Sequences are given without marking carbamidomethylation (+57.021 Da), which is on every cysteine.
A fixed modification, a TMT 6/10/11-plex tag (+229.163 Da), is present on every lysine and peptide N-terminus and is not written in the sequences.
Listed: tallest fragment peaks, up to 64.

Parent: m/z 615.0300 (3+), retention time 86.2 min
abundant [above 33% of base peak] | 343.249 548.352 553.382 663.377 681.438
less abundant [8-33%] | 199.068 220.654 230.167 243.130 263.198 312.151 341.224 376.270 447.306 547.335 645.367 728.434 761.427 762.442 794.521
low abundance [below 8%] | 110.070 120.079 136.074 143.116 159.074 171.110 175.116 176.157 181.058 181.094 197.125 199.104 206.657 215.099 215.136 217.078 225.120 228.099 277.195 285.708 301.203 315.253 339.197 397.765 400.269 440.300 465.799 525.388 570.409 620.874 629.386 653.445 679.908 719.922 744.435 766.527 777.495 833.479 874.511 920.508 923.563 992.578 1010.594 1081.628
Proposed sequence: LPIQLESAVDTAK - 99%
Error: -10.1 ppm
Share of listed intensity explained: 75%
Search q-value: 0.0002
From protein: Muscarinic acetylcholine receptor M3 (Chrm3, Q9ERZ3)
Protein positions: 426-438
Residues the ladder does not order: none
Marked peaks: 376.270 = y1; 447.306 = y2; 548.352 = y3; 663.377 = y4; 762.442 = y5; 833.479 = y6; 920.508 = y7; 343.249 = b1; 440.300 = b2; 553.382 = b3; 681.438 = b4; 794.521 = b5; 923.563 = b6; 1010.594 = b7; 1081.628 = b8; 645.367 = y4-H2O; 744.435 = y5-H2O; 777.495 = b5-NH3; 992.578 = b7-H2O; 315.253 = a1; 525.388 = a3; 653.445 = a4; 766.527 = a5; 143.116 = AV-CO internal; 159.074 = SA internal; 171.110 = AV internal; 199.068 = ES-H2O internal; 215.099 = VD internal; 215.136 = LE-CO internal; 217.078 = ES internal; 225.120 = LE-H2O internal; 243.130 = LE internal; 339.197 = PIQ internal; 230.167 = cleaved tag

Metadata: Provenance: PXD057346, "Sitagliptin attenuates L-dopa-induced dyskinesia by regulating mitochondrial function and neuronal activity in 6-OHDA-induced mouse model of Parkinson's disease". Sample origin: Mus musculus. Experimental condition: run type: fraction series; material: striatum; mixed conditions: vehicle + L-dopa and sitagliptin + L-dopa; fraction: fraction 09. Protein digestion was performed with trypsin. Note that the data were acquired on Orbitrap Exploris 240 with HCD fragmentation.